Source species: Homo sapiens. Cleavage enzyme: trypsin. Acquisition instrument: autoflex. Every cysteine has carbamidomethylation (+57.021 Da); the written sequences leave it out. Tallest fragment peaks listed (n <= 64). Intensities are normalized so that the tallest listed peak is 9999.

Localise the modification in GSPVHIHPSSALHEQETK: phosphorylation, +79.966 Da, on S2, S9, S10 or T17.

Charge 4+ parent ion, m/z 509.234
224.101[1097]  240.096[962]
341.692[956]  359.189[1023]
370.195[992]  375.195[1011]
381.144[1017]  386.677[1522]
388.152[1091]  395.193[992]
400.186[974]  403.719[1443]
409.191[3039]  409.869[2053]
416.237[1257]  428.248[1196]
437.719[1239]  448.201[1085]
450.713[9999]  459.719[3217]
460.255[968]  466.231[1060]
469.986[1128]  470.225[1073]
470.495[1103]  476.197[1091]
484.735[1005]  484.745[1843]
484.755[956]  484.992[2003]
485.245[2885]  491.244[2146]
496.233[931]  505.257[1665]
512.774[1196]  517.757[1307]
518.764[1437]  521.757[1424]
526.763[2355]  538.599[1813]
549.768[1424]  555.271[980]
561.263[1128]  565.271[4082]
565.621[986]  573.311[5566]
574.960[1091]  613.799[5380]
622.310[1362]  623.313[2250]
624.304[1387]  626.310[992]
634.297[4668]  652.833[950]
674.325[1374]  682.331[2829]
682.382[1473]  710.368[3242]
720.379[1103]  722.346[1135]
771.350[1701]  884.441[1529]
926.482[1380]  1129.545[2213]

The site is S2, and the peptide is written GS(+79.97)PVHIHPSSALHEQETK. On the basis of y_11^2+ at 613.799, y_12^2+ at 682.331 and y_10 at 1129.545, the site that fits is S2, not S9. S2 accounts for y_11^2+ at 613.799, y_12^2+ at 682.331 and y_10 at 1129.545, which S10 cannot do. The signal assigned to y_11^2+ at 613.799, y_5 at 634.297 and y_12^2+ at 682.331 is compatible with S2 and not with T17.

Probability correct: 99%
Matched peaks:
224.101 → b_3-98
359.189 → y_3-18
484.745 → precursor-98^4+
484.992 → precursor-98^4+ 13C
485.245 → precursor-98^4+ 13C2
491.244 → b_10-98^2+
505.257 → y_4
521.757 → y_9^2+
526.763 → b_11-98^2+
538.599 → y_14^3+
565.271 → y_10^2+
573.311 → b_6-98
613.799 → y_11^2+
634.297 → y_5
682.331 → y_12^2+
710.368 → b_7-98
771.350 → y_6
884.441 → y_7
1129.545 → y_10